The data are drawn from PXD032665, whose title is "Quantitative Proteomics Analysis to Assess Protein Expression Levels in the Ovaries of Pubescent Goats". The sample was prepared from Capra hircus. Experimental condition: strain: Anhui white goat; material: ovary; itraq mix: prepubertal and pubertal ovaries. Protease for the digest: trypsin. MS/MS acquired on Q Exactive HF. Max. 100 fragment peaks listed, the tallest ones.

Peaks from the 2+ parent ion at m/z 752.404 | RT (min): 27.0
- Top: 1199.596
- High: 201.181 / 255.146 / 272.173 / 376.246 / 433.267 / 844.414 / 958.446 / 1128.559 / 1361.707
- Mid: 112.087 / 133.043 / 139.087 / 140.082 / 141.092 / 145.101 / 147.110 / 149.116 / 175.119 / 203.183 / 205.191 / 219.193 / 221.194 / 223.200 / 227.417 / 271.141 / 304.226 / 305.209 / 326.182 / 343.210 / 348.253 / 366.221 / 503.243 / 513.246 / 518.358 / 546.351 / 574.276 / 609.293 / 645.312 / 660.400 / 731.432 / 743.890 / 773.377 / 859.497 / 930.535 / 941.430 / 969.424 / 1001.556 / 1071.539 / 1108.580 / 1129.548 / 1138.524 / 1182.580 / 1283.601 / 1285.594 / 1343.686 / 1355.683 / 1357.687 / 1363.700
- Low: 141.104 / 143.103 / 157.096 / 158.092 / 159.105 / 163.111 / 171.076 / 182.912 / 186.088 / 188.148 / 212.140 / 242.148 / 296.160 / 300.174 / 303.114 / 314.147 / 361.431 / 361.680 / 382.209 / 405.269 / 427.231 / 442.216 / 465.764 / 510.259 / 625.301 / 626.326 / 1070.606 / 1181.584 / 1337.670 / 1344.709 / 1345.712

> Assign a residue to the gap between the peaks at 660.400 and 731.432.
A residue mass of 71.037, that of alanine (A), matches the observed gap of 71.032.

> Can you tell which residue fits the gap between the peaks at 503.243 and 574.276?
Gap: 71.033 | Match: alanine (A) | Residue mass: 71.037

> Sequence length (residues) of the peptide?
12 residues in total.

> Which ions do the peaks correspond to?
175.119 is y1+ +R, 272.173 is y2+ +P, 343.210 is y3+ +A, 503.243 is y4+ +C[Carbamidomethyl], 574.276 is y5+ +A, 645.312 is y6+ +A, 773.377 is y7+ +Q, 844.414 is y8+ +A, 958.446 is y9+ +N, 1071.539 is y10+ +L, 1128.559 is y11+ +G, 376.246 is b1+ +[iTRAQ8plex]-A, 433.267 is b2+ +G, 546.351 is b3+ +L, 660.400 is b4+ +N, 731.432 is b5+ +A, 859.497 is b6+ +Q, 930.535 is b7+ +A, 1001.556 is b8+ +A, 158.092 is y1-NH3+, 255.146 is y2-NH3+, 326.182 is y3-NH3+, 941.430 is y9-NH3+, 348.253 is a1+, 405.269 is a2+, 518.358 is a3+, 743.890 is parent-NH3++, 186.088 is internal NA, 271.141 is internal AQA, 303.114 is internal AAC[Carbamidomethyl], 314.147 is internal NAQ, 427.231 is internal LNAQ, 112.087 is imm R-NH3, 133.043 is imm C(cam)

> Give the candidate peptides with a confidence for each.
[iTRAQ8plex]-AGLNAQAAC[Carbamidomethyl]APR [confident, 99%]

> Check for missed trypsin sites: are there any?
No missed cleavages.

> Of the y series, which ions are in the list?
y1, y2, y3, y4, y5, y6, y7, y8, y9, y10 and y11.